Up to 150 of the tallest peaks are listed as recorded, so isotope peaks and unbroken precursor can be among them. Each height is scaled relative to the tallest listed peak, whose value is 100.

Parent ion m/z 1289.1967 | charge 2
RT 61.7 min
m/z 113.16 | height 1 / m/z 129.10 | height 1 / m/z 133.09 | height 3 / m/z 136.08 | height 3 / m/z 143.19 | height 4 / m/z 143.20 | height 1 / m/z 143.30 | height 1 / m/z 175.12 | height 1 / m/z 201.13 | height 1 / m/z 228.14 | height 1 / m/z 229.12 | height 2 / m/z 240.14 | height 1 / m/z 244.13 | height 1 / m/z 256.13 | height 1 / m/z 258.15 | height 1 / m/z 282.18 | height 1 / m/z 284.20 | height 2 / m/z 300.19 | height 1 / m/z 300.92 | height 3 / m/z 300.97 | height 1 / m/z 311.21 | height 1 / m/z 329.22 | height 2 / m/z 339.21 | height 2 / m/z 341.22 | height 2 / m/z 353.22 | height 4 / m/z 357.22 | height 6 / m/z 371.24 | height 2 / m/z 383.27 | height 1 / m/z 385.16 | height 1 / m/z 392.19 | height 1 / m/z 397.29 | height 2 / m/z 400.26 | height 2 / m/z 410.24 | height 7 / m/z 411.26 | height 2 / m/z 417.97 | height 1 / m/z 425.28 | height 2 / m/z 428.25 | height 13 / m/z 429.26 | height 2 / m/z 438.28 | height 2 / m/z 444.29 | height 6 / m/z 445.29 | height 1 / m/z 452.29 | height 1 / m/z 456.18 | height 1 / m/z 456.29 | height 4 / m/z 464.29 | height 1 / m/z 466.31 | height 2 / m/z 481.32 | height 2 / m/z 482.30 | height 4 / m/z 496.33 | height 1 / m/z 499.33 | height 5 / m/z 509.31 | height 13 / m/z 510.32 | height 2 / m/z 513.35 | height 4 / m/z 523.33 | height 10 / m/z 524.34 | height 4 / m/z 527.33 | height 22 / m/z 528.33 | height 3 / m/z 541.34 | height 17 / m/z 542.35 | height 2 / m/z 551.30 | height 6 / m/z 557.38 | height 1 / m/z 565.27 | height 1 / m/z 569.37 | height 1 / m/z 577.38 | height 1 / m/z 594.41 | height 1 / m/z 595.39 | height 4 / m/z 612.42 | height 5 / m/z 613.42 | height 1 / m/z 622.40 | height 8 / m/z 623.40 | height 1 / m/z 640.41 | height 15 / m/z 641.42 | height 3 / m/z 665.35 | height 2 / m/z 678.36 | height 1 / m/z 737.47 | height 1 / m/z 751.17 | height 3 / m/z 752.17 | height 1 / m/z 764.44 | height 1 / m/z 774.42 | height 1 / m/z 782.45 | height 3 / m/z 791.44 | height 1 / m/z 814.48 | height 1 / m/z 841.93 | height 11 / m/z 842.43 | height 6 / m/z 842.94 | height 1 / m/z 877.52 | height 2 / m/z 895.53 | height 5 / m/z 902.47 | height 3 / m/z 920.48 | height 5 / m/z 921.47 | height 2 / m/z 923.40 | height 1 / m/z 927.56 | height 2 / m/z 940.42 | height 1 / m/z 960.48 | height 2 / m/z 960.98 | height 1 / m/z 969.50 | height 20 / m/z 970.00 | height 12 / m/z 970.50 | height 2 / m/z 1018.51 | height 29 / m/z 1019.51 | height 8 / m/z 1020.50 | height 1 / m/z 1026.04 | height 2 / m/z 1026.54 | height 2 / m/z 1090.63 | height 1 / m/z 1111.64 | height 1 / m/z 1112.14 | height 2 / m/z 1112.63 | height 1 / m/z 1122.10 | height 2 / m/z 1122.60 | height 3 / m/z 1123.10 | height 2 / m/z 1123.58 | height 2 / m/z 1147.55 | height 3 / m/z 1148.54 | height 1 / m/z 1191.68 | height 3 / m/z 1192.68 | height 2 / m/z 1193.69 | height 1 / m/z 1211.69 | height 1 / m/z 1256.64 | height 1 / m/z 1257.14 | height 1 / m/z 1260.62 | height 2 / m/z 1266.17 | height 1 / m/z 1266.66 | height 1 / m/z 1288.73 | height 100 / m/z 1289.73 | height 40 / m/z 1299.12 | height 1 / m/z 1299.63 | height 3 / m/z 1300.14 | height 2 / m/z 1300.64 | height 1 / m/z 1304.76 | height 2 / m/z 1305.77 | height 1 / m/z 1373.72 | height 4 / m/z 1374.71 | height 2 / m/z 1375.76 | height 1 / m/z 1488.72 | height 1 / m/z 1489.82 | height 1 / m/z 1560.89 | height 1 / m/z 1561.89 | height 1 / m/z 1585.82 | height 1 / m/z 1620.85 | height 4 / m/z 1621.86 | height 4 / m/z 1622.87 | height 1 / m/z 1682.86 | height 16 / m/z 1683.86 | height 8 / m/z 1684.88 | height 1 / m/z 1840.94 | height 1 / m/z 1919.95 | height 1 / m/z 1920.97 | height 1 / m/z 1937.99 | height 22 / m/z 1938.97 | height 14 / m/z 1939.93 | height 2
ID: VGSLVAIPGTPPDLLEPPTGDAFASR
Match confidence: 99%
Calculated mass: 2576.3486 Da
Precursor mass error: +11.7 ppm
Intensity explained: 44%
Bonds covered: 13 of 25
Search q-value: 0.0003
Protein's organism: Leuconostoc gelidum
Neutral mass: 2576.379 Da
Stretches of unproven order: V1-S3, G9-T10, P12-D13, P17-D21, A22-S25
Ion assignments:
129.10 a2
175.12 y1
201.13 int(SL)
229.12 int(DL)
240.14 int(GSL-H2O)
244.13 b3
256.13 int(PGT)
258.15 int(GSL)
282.18 int(AIP)
284.20 int(LVA)
300.19 int(SLV)
329.22 a4
339.21 b4-H2O
357.22 b4
371.24 int(SLVA)
397.29 int(LVAI)
438.28 b5-H2O
456.29 b5
499.33 a6
509.31 b6-H2O
510.32 b6-H2O M+1
527.33 b6
528.33 b6 M+1
551.30 y5
565.27 int(PGTPPD)
612.42 a7
613.42 a7 M+1
622.40 b7-H2O
623.40 b7-H2O M+1
640.41 b7
641.42 b7 M+1
678.36 y13-H2O 2+
737.47 b8
841.93 y16 2+
842.43 y16 2+ M+1
842.94 y16 2+ M+2
877.52 b10-H2O
895.53 b10
960.48 y19-H2O 2+
960.98 y19-H2O 2+ M+1
969.50 y19 2+
970.00 y19 2+ M+1
970.50 y19 2+ M+2
1018.51 y10
1019.51 y10 M+1
1026.04 y20 2+
1026.54 y20 2+ M+1
1147.55 y11
1373.72 y13
1374.71 y13 M+1
1585.82 y15
1682.86 y16
1683.86 y16 M+1
1684.88 y16 M+2
1840.94 y18
1937.99 y19

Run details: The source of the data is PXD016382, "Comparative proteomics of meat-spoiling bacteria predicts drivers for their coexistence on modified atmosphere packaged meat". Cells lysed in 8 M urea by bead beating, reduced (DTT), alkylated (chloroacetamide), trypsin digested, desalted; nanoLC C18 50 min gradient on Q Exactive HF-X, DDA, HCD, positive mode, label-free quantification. Recorded for this sample: material: bacterial cells; medium: meat simulation medium; time: exponential growth phase. Proteins were subjected to digestion with trypsin. Instrument used: Q Exactive HF-X. Fragmentation used: HCD.